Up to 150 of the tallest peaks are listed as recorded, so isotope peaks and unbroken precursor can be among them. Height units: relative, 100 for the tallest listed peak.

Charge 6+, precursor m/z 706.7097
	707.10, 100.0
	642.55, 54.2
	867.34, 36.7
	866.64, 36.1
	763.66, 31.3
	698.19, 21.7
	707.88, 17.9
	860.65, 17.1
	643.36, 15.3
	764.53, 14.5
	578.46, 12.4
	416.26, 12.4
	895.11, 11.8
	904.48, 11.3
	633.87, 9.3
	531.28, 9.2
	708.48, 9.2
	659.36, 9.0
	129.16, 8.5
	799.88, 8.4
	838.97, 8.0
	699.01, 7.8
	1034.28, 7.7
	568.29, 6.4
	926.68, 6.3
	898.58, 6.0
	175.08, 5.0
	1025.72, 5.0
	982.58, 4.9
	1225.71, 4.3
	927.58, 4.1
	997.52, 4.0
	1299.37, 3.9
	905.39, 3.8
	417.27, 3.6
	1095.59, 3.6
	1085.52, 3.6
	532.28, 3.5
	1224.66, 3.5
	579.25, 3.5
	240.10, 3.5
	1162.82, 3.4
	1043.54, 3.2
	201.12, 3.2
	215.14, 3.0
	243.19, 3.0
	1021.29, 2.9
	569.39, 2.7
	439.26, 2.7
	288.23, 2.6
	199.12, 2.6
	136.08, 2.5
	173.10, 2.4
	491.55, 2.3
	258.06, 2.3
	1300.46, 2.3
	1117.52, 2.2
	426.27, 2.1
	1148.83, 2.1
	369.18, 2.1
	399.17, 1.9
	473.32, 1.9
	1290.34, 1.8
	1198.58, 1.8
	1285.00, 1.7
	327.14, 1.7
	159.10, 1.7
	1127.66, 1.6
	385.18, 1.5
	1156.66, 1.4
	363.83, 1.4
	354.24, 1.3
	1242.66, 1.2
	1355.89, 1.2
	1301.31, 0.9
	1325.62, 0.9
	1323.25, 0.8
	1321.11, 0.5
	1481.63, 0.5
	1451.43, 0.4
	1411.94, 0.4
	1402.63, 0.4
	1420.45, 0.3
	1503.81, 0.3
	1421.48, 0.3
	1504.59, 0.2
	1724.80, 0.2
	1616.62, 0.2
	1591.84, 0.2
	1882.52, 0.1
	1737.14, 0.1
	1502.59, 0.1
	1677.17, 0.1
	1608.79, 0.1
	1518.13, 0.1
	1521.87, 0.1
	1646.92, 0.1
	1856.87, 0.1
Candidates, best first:
1) LSTHELTSLLEKELEQSQKEASDLLEQNRLLQDQLR, 0.99
Mods: none; Molecular formula: C180H304N52O65; Theoretical neutral mass: 4234.2081 Da; Error: +1.5 ppm; Intensity explained: 42%; Backbone bonds with an ion: 19 of 35
Matched peaks: 642.55 = y10++, 866.64 = b23+++, 763.66 = y12++, 860.65 = b23-H2O+++, 578.46 = y9++, 416.26 = y3, 904.48 = b24+++, 531.28 = y4, 659.36 = y5, 1034.28 = b18++, 568.29 = b5, 926.68 = b16++, 175.08 = y1, 982.58 = b9, 1299.37 = b23++, 417.27 = y3 M+1, 1095.59 = b10, 532.28 = y4 M+1, 1224.66 = b11, 1162.82 = b20++, 201.12 = b2, 1021.29 = y17++, 569.39 = b5 M+1, 439.26 = b4, 288.23 = y2, 173.10 = a2, 399.17 = y3-NH3, 1290.34 = b23-H2O++, 1355.89 = b24++

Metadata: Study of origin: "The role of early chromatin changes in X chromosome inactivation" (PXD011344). Organism of origin: Mus musculus. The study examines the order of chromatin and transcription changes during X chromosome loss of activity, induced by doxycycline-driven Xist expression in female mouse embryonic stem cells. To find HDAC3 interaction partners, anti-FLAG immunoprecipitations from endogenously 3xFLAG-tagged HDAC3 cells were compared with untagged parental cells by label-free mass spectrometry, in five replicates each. Conditions of this sample: strain: TX1072 female embryonic stem cell line or derived clone; material: embryonic stem cell nuclear extract; extract: anti-FLAG immunoprecipitation, on-bead digest. The peptides come from proteins digested with trypsin. Mass spectrometer Orbitrap Fusion, fragmentation HCD. Fragment tolerance: 0.5 m/z.